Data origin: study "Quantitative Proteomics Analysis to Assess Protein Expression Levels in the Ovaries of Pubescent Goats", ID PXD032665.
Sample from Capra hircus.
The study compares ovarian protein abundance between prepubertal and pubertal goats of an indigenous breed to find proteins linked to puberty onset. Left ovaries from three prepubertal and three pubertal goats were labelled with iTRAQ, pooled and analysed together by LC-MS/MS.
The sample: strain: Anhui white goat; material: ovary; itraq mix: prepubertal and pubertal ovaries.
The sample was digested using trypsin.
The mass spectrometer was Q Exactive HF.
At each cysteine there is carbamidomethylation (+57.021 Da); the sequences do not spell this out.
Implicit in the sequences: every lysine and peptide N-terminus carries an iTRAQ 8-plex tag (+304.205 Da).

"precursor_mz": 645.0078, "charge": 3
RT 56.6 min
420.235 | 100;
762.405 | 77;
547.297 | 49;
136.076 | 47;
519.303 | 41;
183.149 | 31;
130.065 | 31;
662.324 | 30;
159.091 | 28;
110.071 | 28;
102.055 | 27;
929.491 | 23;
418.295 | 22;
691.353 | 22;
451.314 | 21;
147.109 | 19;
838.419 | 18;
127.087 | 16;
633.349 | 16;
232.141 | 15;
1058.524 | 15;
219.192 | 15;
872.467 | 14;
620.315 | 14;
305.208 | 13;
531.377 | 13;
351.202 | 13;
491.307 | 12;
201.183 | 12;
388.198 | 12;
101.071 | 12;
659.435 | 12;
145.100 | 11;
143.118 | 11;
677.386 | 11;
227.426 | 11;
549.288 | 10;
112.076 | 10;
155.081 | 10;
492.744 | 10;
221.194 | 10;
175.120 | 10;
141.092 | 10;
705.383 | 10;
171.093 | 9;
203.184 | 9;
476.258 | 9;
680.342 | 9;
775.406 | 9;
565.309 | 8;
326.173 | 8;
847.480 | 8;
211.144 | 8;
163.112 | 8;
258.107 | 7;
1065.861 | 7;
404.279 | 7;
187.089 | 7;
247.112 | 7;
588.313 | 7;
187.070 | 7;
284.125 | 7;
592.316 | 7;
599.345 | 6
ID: no reliable match
Neutral mass: 1932.002 Da